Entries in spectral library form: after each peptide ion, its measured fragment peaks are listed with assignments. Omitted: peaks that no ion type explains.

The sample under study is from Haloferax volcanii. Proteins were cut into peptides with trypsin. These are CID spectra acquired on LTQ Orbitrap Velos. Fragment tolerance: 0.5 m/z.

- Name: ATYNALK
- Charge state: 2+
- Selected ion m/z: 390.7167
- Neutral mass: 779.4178
"MZ","abundance","annotation"
"145.04","6","a2"
"147.08","2","y1"
"173.04","17","b2"
"260.19","2","y2"
"304.64","2","y5(2+)"
"318.15","3","b3-H2O"
"331.24","1","y3"
"355.25","3","y6(2+)"
"381.73","100","parent-H2O(2+)"
"445.27","5","y4"
"504.19","1","b5-NH3"
"521.23","1","b5"
"608.34","82","y5"
"609.32","4","y5 M+1"
"616.30","2","b6-H2O"
"634.35","3","b6"
"709.41","6","y6"
$$$$
Est. probability: 0.99

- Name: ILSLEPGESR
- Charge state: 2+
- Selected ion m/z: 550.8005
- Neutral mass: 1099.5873
"MZ","abundance","annotation"
"199.08","11","a2"
"227.12","18","b2"
"262.13","17","y2"
"296.16","4","b3-H2O"
"314.18","7","b3"
"391.21","2","y3"
"399.37","3","a4"
"409.28","11","b4-H2O"
"427.30","4","b4"
"431.22","3","y4-NH3"
"437.86","7","y8(2+)"
"494.34","8","y9(2+)"
"528.35","17","a5 or y5-NH3"
"538.37","12","b5-H2O"
"539.37","2","b5-H2O M+1"
"541.78","99","parent-H2O(2+)"
"545.28","48","y5"
"556.37","3","b5"
"674.35","38","y6"
"675.33","3","y6 M+1"
"787.42","15","y7"
"839.43","5","b8"
"856.52","3","y8-H2O"
"874.47","100","y8"
"875.48","14","y8 M+1"
"987.61","3","y9"
$$$$
Est. probability: 0.99

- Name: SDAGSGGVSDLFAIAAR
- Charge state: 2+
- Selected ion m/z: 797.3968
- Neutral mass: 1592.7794
"MZ","abundance","annotation"
"317.16","26","y3"
"430.33","13","y4"
"501.31","18","y5"
"613.25","23","b8-H2O"
"631.21","21","b8"
"632.31","11","b8 M+1"
"648.41","24","y6"
"649.44","12","y6 M+1"
"661.05","15","y14(2+)"
"696.56","25","y15(2+)"
"718.38","8","b9"
"761.44","14","y7"
"876.53","28","y8"
"877.52","11","y8 M+1"
"928.50","8","b11-H2O"
"946.53","11","b11 or y9-NH3"
"963.56","100","y9"
"964.52","45","y9 M+1"
"1062.56","14","y10"
"1075.55","13","b12-H2O"
"1093.61","10","b12"
"1119.61","22","y11"
"1120.68","14","y11 M+1"
"1164.65","11","b13"
"1176.75","34","y12"
"1177.72","19","y12 M+1"
"1259.69","15","b14-H2O"
"1260.57","11","b14-H2O M+1"
"1263.57","9","y13"
"1277.63","32","b14"
"1278.68","18","b14 M+1"
$$$$
Est. probability: 0.99

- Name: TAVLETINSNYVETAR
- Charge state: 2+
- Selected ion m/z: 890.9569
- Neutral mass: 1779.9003
"MZ","abundance","annotation"
"347.29","11","y3"
"476.25","33","y4"
"514.17","12","b5"
"575.31","27","y5"
"597.34","16","b6-H2O"
"615.36","16","b6"
"710.43","32","b7-H2O"
"728.46","15","b7"
"738.42","13","y6"
"755.56","18","y13(2+)"
"805.24","10","y14(2+)"
"824.56","8","b8-H2O"
"842.56","13","b8"
"852.55","20","y7"
"929.51","11","b9"
"939.51","34","y8"
"940.52","19","y8 M+1"
"1036.53","29","y9-NH3"
"1037.57","12","y9-NH3 M+1"
"1053.51","100","y9"
"1054.53","62","y9 M+1"
"1166.72","28","y10"
"1167.73","21","y10 M+1"
"1267.67","37","y11"
"1268.72","17","y11 M+1"
"1288.68","11","b12-NH3"
"1305.63","16","b12"
"1396.69","10","y12"
$$$$
Est. probability: 0.99